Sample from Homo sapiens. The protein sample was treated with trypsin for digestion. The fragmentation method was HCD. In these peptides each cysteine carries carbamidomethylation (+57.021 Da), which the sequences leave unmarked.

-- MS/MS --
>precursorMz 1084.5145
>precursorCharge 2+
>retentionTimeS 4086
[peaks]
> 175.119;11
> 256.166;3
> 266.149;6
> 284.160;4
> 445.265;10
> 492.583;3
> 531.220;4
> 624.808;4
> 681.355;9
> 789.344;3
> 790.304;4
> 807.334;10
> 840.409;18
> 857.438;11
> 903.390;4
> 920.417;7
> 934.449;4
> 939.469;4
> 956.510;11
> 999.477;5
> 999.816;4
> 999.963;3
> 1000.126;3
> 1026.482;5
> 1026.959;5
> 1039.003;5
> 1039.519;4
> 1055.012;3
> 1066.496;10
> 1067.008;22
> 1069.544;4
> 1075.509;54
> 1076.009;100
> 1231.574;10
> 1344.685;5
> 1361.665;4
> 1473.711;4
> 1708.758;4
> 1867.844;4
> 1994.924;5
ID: (+42.01)-QLCSFEIYEVPWENRR
Posterior probability: 0.99
Alternative assignments: none in contention
Molecular formula: C97H142N26O29S
Precursor error: -0.6 ppm
Taxon: Homo sapiens
Fragment ions:
p-17^2: 1076.009
p-18^2: 1075.509
y6-17: 840.409
y7: 956.510
y6: 857.438
y1: 175.119
y9-17: 1231.574
y3: 445.265
b6: 807.334
y10^2: 681.355
b7: 920.417
b2-18: 266.149
y10-17: 1344.685
y15^2: 999.477
b6-17: 790.304
y7-17: 939.469
b7-17: 903.390
y14-17: 1867.844
b2: 284.160
y9^2: 624.808
y11-17: 1473.711
b4: 531.220
a2: 256.166